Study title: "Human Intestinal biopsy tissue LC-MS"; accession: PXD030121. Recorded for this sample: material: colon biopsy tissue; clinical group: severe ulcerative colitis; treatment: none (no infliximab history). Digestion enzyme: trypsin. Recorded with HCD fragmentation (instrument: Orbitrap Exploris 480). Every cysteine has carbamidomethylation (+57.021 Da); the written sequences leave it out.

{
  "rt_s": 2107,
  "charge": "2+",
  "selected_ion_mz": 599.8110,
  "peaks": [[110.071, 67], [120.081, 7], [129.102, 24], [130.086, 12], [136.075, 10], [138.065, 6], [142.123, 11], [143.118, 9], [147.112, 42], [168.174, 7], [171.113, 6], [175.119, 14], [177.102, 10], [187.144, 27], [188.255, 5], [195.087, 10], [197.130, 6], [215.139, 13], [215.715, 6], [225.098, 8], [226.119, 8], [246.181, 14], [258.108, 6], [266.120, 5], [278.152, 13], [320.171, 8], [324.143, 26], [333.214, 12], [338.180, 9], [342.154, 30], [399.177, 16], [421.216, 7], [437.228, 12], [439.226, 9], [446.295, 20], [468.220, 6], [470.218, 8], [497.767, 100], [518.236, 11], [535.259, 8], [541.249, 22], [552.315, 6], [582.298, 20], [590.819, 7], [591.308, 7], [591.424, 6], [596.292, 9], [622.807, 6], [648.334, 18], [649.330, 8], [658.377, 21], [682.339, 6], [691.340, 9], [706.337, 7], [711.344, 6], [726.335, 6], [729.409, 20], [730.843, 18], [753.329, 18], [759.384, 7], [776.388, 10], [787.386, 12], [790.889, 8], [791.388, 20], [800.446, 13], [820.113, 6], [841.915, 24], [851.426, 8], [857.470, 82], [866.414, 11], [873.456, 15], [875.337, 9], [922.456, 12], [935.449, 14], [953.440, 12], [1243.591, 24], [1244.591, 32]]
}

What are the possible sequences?
GFHGAAPDISVK - firm

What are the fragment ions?
497.77: y10^2+
857.47: y9
110.07: Imm-H
147.11: y1
342.15: b3
324.14: b3-H2O
129.10: y1-H2O
541.25: b6
658.38: y6
729.41: y7
446.30: y4
753.33: b8
399.18: b4
246.18: y2
935.45: b10-H2O
800.45: y8
953.44: b10
130.09: y1-NH3
333.21: y3
866.41: b9
177.10: a2
195.09: int. HG
470.22: b5
591.31: precursor-NH3^2+
590.82: precursor-H2O^2+
120.08: Imm-F
468.22: b10-H2O^2+

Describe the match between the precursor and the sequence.
Error in ppm: -5.6 (calculated m/z 599.8144).